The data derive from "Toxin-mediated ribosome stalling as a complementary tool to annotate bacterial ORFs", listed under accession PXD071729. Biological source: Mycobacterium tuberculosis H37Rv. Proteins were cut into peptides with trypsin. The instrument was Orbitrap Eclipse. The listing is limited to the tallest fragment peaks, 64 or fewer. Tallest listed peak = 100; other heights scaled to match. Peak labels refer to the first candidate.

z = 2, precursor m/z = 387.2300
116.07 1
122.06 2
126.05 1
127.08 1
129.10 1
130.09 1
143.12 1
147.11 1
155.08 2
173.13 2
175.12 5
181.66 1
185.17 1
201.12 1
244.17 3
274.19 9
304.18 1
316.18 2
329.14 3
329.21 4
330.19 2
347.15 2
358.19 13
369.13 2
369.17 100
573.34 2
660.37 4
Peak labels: y1 +R = 175.12, y2 +V = 274.19, y5 +AID = 573.34, y6 +S = 660.37, b2 +LS = 201.12, a2 = 173.13, a3 = 244.17
ID: LSAIDVR
Match confidence: 98%
Monoisotopic mass: 772.4443 Da | Share of listed intensity explained: 16% | Backbone bonds with an ion: 4 of 6 | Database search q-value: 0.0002 | Order taken from the database: A3-D5